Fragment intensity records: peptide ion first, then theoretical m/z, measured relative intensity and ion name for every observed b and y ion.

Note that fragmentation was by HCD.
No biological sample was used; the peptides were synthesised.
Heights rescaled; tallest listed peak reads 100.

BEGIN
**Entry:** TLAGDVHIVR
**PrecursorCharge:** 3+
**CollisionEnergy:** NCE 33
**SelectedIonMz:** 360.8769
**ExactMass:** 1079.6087
m/e | RelativeIntensity | annotation
175.1190 | 41 | y1+
215.1390 | 18 | b2+
262.6688 | 95 | y4++
274.1874 | 35 | y2+
312.2030 | 35 | y5++
369.7165 | 12 | y6++
387.2714 | 81 | y3+
398.2272 | 36 | y7++
433.7458 | 32 | y8++
524.3303 | 100 | y4+
623.3987 | 25 | y5+
738.4257 | 13 | y6+
795.4471 | 19 | y7+
866.4843 | 7 | y8+
END

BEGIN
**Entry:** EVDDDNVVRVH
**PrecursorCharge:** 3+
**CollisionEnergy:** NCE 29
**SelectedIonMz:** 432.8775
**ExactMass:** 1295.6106
m/e | RelativeIntensity | annotation
156.0768 | 57 | y1+
255.1452 | 16 | y2+
362.2166 | 21 | y6++
411.2463 | 43 | y3+
419.7301 | 36 | y7++
477.2436 | 18 | y8++
510.3147 | 100 | y4+
534.7571 | 58 | y9++
609.3831 | 29 | y5+
723.4260 | 21 | y6+
END

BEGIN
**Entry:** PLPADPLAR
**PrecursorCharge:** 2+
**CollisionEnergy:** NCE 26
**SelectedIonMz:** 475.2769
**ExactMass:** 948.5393
m/e | RelativeIntensity | annotation
175.1190 | 1 | y1+
211.1441 | 26 | b2+
370.2085 | 96 | y7++
426.7505 | 5 | y8++
456.2929 | 28 | y4+
494.2609 | 2 | b5+
571.3198 | 8 | y5+
642.3569 | 7 | y6+
739.4097 | 100 | y7+
852.4938 | 2 | y8+
END

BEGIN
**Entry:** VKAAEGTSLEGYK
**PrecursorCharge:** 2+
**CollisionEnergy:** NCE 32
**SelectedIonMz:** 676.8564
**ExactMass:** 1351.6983
m/e | RelativeIntensity | annotation
147.1128 | 8 | y1+
228.1707 | 27 | b2+
299.2078 | 14 | b3+
310.1761 | 4 | y2+
367.1976 | 21 | y3+
370.2449 | 3 | b4+
496.2402 | 14 | y4+
499.2875 | 4 | b5+
609.3243 | 7 | y5+
627.3223 | 47 | y12++
696.3563 | 9 | y6+
744.3887 | 1 | b8+
797.4039 | 7 | y7+
854.4254 | 34 | y8+
857.4727 | 1 | b9+
983.4680 | 27 | y9+
986.5153 | 2 | b10+
1043.5367 | 2 | b11+
1054.5051 | 41 | y10+
1125.5422 | 100 | y11+
1206.6001 | 2 | b12+
1253.6372 | 2 | y12+
END

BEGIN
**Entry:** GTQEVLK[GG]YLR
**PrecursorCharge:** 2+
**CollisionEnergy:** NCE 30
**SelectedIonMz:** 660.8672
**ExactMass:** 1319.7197
m/e | RelativeIntensity | annotation
159.0764 | 7 | b2+
175.1190 | 20 | y1+
287.1350 | 8 | b3+
288.2030 | 13 | y2+
403.7478 | 5 | y5++
416.1776 | 25 | b4+
451.2664 | 41 | y3+
453.2820 | 3 | y6++
515.2460 | 11 | b5+
573.8113 | 6 | b9++
581.8326 | 6 | y8++
628.3301 | 5 | b6+
632.3564 | 6 | y9++
693.4042 | 59 | y4+
806.4883 | 100 | y5+
870.4680 | 6 | b7+
905.5567 | 61 | y6+
1033.5312 | 2 | b8+
1034.5994 | 60 | y7+
1146.6154 | 5 | b9+
1162.6578 | 12 | y8+
END

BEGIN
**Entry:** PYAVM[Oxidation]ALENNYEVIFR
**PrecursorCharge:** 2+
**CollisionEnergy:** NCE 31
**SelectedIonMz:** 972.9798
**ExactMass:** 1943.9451
m/e | RelativeIntensity | annotation
175.1190 | 13 | y1+
261.1234 | 45 | b2+
322.1874 | 21 | y2+
332.1605 | 100 | b3+
431.2289 | 33 | b4+
435.2714 | 21 | y3+
534.3398 | 15 | y4+
578.2643 | 18 | b5+
649.3014 | 24 | b6+
663.3824 | 10 | y5+
757.8690 | 3 | y12++
762.3855 | 9 | b7+
807.4033 | 2 | y13++
826.4457 | 10 | y6+
891.4280 | 6 | b8+
940.4887 | 15 | y7+
1005.4710 | 2 | b9+
1054.5316 | 34 | y8+
1183.5742 | 57 | y9+
1296.6583 | 40 | y10+
1367.6954 | 44 | y11+
1411.6199 | 1 | b12+
1510.6882 | 1 | b13+
1514.7308 | 24 | y12+
1613.7992 | 7 | y13+
1684.8363 | 6 | y14+
END